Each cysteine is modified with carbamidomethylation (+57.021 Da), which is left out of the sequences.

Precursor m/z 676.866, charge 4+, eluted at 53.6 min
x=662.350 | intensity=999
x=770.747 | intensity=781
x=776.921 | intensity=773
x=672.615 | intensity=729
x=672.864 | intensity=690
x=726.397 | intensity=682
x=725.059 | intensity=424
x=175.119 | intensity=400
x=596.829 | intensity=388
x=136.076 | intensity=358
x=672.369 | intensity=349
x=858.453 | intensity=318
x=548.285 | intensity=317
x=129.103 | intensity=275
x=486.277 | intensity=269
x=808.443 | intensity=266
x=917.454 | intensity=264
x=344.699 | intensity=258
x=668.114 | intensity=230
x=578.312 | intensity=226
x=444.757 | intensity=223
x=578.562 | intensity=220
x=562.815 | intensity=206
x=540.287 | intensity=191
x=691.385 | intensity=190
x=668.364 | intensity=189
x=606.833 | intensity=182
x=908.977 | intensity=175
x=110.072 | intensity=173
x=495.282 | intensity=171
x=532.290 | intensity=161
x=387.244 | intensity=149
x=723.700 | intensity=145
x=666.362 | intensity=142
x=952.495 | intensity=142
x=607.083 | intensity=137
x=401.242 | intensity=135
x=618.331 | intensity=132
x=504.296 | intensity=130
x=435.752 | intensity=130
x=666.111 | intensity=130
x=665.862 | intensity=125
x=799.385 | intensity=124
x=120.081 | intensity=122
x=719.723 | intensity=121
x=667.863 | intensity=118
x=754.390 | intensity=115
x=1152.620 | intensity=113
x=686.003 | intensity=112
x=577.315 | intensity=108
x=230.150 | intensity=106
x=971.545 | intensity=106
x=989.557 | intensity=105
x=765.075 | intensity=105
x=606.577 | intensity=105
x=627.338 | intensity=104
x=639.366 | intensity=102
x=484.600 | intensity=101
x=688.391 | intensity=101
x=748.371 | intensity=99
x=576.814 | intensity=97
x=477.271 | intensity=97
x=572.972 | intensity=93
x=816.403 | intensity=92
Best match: [Gln->pyro-Glu]-QGILHRLSTYTKMLFVREPFER, 0.99
PTMs: cyclisation to pyroglutamate on the N-terminus | Calculated mass: 2703.4319 Da | Backbone bonds with an ion: 14 of 21 | Protein: Carbohydrate sulfotransferase 8 (CHST8, Q9H2A9) | Protein positions: 242-263 | Protein's organism: Homo sapiens | Observed mass: 2703.435 Da | Order not shown by the fragments: Q1-I3, F15-E18, P19-E21
Fragment annotation:
x=662.350 | intensity=999 | annotation=y10++
x=770.747 | intensity=781 | annotation=y18+++
x=776.921 | intensity=773 | annotation=y12++
x=672.615 | intensity=729 | annotation=prec-NH3++++
x=672.864 | intensity=690 | annotation=prec-NH3++++ isotope
x=726.397 | intensity=682 | annotation=y11++
x=725.059 | intensity=424 | annotation=y17+++
x=175.119 | intensity=400 | annotation=y1
x=596.829 | intensity=388 | annotation=y9++
x=136.076 | intensity=358 | annotation=Y immonium
x=672.369 | intensity=349 | annotation=prec-H2O++++
x=858.453 | intensity=318 | annotation=y13++
x=548.285 | intensity=317 | annotation=y4
x=129.103 | intensity=275 | annotation=?
x=486.277 | intensity=269 | annotation=b9-H2O++
x=808.443 | intensity=266 | annotation=y19+++
x=917.454 | intensity=264 | annotation=?
x=344.699 | intensity=258 | annotation=b6++
x=668.114 | intensity=230 | annotation=?
x=578.312 | intensity=226 | annotation=?
x=444.757 | intensity=223 | annotation=b8++
x=578.562 | intensity=220 | annotation=?
x=562.815 | intensity=206 | annotation=?
x=540.287 | intensity=191 | annotation=y8++
x=691.385 | intensity=190 | annotation=b12++
x=668.364 | intensity=189 | annotation=?
x=606.833 | intensity=182 | annotation=?
x=908.977 | intensity=175 | annotation=y14++
x=110.072 | intensity=173 | annotation=H immonium
x=495.282 | intensity=171 | annotation=b9++
x=532.290 | intensity=161 | annotation=b5
x=387.244 | intensity=149 | annotation=?
x=723.700 | intensity=145 | annotation=?
x=666.362 | intensity=142 | annotation=?
x=952.495 | intensity=142 | annotation=y15++
x=607.083 | intensity=137 | annotation=?
x=401.242 | intensity=135 | annotation=b7++
x=618.331 | intensity=132 | annotation=b11-H2O++
x=504.296 | intensity=130 | annotation=a5
x=435.752 | intensity=130 | annotation=b8-H2O++
x=666.111 | intensity=130 | annotation=?
x=665.862 | intensity=125 | annotation=?
x=799.385 | intensity=124 | annotation=?
x=120.081 | intensity=122 | annotation=F immonium
x=719.723 | intensity=121 | annotation=b18+++
x=667.863 | intensity=118 | annotation=?
x=754.390 | intensity=115 | annotation=?
x=1152.620 | intensity=113 | annotation=b10
x=686.003 | intensity=112 | annotation=?
x=577.315 | intensity=108 | annotation=b10++ isotope
x=230.150 | intensity=106 | annotation=int. TK
x=971.545 | intensity=106 | annotation=b9-H2O
x=989.557 | intensity=105 | annotation=b9
x=765.075 | intensity=105 | annotation=?
x=606.577 | intensity=105 | annotation=?
x=627.338 | intensity=104 | annotation=b11++
x=639.366 | intensity=102 | annotation=?
x=484.600 | intensity=101 | annotation=y11+++
x=688.391 | intensity=101 | annotation=b6
x=748.371 | intensity=99 | annotation=?
x=576.814 | intensity=97 | annotation=b10++
x=477.271 | intensity=97 | annotation=?
x=572.972 | intensity=93 | annotation=?
x=816.403 | intensity=92 | annotation=y6-NH3

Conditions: The biological source of the sample is Homo sapiens. The proteins were cleaved with trypsin. Fragmentation type: HCD.